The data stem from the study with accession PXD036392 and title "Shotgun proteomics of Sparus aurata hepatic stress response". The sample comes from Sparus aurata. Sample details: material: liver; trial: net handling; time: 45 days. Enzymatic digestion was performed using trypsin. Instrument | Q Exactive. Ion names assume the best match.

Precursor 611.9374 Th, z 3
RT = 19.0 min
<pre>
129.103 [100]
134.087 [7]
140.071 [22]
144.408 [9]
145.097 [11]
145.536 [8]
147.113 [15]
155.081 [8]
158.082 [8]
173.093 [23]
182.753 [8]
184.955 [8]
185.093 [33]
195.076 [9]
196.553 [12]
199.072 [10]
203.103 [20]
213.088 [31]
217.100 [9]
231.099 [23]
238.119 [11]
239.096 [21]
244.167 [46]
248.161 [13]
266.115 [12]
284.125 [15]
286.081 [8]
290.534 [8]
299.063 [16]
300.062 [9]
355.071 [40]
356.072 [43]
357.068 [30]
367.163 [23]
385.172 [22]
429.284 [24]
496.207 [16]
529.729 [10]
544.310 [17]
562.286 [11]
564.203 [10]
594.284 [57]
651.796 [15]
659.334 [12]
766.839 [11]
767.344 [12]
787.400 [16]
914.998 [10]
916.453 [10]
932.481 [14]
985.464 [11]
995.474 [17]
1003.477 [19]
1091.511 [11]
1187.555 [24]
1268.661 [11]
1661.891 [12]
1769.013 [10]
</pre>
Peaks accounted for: y1-18 = 129.10, y1 = 147.11, a2 = 203.10, b2-18 = 213.09, b2 = 231.10, y2 = 244.17, b3-18 = 284.13, b4-18 = 385.17, y4 = 429.28, y5 = 544.31, y11(2+) = 594.28, y12(2+) = 651.80, y6 = 659.33, y14(2+) = 766.84, y14(2+) iso1 = 767.34, y7 = 787.40, y8 = 916.45, y9-18 = 985.46, y9 = 1003.48, y11 = 1187.56
Call: ETATEDPSSEQDN[Deamidated]GKPK - very high, 99%
PTMs: deamidation on N13 | Calculated monoisotopic mass: 1832.7912 Da | Share of listed intensity explained: 48% | Protein match: Serine/threonine-protein phosphatase PGAM5, mitochondrial (PGAM5, A0A671TGM7) | Taxon: Sparus aurata | Measured neutral mass: 1832.790 Da